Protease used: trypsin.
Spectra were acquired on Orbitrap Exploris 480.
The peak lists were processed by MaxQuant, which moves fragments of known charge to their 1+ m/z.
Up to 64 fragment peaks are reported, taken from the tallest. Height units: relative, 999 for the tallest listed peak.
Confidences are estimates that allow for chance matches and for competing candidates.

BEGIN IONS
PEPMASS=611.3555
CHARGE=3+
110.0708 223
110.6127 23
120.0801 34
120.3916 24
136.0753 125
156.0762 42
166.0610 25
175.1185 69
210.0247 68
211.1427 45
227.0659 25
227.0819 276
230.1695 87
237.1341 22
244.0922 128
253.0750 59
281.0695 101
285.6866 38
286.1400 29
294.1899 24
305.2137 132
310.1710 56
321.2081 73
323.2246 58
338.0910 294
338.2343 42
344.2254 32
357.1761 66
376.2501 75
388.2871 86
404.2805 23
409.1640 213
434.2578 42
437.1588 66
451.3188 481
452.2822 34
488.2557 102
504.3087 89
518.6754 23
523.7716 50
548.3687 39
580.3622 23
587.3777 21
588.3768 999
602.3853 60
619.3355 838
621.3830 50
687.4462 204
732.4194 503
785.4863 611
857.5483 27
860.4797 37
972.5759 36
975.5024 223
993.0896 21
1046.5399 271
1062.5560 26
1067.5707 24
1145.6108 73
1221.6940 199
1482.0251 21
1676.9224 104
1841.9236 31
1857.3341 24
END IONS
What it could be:
- (tmtpro)-AQDLQDAVVHK(tmtpro), 0.99
Modifications: a TMTpro tag on the N-terminus and a TMTpro tag on K11
Precursor error: -0.1 ppm
Backbone bonds with an ion: 10 of 10
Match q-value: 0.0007
Order not fixed by the main ion series: none
Peak identities: 451.3188 [y1]; 588.3768 [y2]; 687.4462 [y3]; 344.2254 [y3++]; 857.5483 [y5]; 972.5759 [y6]; 376.2501 [b1]; 504.3087 [b2]; 619.3355 [b3]; 732.4194 [b4]; 860.4797 [b5]; 975.5024 [b6]; 1046.5399 [b7]; 1145.6108 [b8]; 237.1341 [int. VH]; 244.0922 [int. QD]; 286.1400 [int. DAV]; 357.1761 [int. QDL]; 110.0708 [imm(H)]; 305.2137 [tag ion]